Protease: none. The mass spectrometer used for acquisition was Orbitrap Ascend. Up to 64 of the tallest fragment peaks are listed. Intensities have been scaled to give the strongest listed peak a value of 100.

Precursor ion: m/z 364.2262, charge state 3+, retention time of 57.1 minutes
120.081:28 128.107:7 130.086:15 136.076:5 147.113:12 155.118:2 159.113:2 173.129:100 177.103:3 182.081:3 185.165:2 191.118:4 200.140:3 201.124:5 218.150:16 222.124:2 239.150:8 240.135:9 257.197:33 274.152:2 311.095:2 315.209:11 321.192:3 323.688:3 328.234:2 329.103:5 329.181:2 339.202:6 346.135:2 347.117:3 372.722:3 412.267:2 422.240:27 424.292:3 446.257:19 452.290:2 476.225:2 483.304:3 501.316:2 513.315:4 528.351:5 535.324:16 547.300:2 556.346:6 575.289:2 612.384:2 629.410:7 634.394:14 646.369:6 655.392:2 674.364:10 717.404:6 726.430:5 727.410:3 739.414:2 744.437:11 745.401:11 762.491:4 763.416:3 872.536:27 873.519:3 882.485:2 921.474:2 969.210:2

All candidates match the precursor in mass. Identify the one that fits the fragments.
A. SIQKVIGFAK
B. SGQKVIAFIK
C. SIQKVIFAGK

Candidate A. Per candidate, the matched b and y ions number 10 for A, 1 for B and 8 for C.

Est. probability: 0.99
What each peak is: 147.11 -> y1 | 218.15 -> y2 | 422.24 -> y4 | 535.32 -> y5 | 634.39 -> y6 | 762.49 -> y7 | 201.12 -> b2 | 329.18 -> b3 | 556.35 -> b5 | 873.52 -> b8 | 130.09 -> y1-NH3 | 200.14 -> y2-H2O | 173.13 -> a2 | 528.35 -> a5 | 120.08 -> F immonium